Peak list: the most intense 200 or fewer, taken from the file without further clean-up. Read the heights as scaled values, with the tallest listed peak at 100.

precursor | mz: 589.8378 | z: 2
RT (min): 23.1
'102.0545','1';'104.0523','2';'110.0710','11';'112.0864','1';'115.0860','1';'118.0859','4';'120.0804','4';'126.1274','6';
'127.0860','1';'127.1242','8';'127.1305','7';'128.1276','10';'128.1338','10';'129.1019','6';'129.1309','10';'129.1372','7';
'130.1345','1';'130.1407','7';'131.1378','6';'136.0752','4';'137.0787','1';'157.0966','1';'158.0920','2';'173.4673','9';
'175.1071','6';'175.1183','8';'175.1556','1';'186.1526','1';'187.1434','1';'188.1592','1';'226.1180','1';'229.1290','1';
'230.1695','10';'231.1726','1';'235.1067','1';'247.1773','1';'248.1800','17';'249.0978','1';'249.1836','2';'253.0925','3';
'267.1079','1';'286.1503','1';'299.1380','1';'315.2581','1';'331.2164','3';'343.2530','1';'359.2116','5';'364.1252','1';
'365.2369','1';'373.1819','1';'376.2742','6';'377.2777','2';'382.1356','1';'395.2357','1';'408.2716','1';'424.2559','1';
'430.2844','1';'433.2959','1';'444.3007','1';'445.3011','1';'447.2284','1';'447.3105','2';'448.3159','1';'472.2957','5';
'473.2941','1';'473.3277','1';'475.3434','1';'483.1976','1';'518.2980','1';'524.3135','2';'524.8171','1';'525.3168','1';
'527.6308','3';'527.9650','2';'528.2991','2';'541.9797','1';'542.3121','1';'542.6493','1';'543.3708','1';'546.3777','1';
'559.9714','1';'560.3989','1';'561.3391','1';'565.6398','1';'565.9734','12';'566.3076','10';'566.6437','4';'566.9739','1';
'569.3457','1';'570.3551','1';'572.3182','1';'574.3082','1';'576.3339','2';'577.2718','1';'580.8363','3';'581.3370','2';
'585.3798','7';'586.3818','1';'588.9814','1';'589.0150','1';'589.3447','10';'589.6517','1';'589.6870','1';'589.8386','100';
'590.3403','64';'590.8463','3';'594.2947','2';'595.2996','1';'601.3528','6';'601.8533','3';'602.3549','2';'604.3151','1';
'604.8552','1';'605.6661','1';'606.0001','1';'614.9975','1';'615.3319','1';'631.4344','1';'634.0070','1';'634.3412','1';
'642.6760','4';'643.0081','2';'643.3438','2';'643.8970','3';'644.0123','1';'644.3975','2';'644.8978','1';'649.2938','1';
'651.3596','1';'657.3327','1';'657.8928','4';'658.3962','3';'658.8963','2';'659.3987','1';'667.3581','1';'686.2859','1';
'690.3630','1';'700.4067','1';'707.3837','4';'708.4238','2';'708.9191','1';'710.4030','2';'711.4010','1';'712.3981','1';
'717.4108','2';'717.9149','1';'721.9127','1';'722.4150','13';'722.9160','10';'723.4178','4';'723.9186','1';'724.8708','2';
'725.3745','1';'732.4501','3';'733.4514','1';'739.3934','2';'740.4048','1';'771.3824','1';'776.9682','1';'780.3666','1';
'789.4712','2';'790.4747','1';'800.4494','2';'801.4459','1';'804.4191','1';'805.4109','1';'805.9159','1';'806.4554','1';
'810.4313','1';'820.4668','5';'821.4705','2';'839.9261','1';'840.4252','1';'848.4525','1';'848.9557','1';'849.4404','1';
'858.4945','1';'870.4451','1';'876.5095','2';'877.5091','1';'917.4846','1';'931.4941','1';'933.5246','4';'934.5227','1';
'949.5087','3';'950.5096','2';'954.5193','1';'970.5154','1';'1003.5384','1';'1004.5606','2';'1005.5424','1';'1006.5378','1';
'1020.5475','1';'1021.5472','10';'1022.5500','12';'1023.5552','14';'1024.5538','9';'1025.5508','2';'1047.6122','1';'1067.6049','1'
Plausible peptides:
#1 (tmt)-ELLFGSGAR - near certain
Mods: a TMT 6/10/11-plex tag on the N-terminus; Molecular formula: C50[13C]4H88N13[15N]O15; Precursor error: -4.0 ppm; Explained intensity: 50%; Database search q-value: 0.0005; Neutral mass: 1177.661 Da
Fragment assignments:
- 102.0545: immonium E
- 112.0864: immonium R-NH3
- 120.0804: immonium F
- 126.1274: reporter
- 127.1242: reporter
- 127.1305: reporter
- 128.1276: reporter
- 128.1338: reporter
- 129.1309: reporter
- 129.1372: reporter
- 130.1345: reporter
- 130.1407: reporter
- 131.1378: reporter
- 158.0920: y1-NH3
- 175.1183: y1
- 229.1290: y2-NH3
- 230.1695: whole tag
- 231.1726: whole tag isotope
- 286.1503: y3-NH3
- 331.2164: a1
- 359.2116: b1
- 373.1819: y4-NH3
- 444.3007: a2
- 447.2284: y5
- 472.2957: b2
- 577.2718: y6-NH3
- 580.8363: precursor-H2O(2+)
- 581.3370: precursor-H2O(2+) isotope
- 585.3798: b3
- 586.3818: b3 isotope
- 589.8386: precursor(2+)
- 590.3403: precursor(2+) isotope
- 590.8463: precursor(2+) 2nd isotope
- 594.2947: y6
- 595.2996: y6 isotope
- 690.3630: y7-NH3
- 707.3837: y7
- 732.4501: b4
- 733.4514: b4 isotope
- 789.4712: b5
- 790.4747: b5 isotope
- 820.4668: y8
- 821.4705: y8 isotope
- 858.4945: b6-H2O
- 876.5095: b6
- 877.5091: b6 isotope
- 933.5246: b7
- 934.5227: b7 isotope
- 1004.5606: b8

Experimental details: Sample: Thermochaetoides thermophila. The sample: strain: CGMCC 3.17990; material: mycelium; medium: CCM medium; time: 3 days growth; temperature: 30, 50 and 55 °C mixed in one TMT set; fraction: 18. Protein digestion was performed with trypsin. The peptide ions were fragmented by HCD; the mass spectrometer was Q Exactive Plus.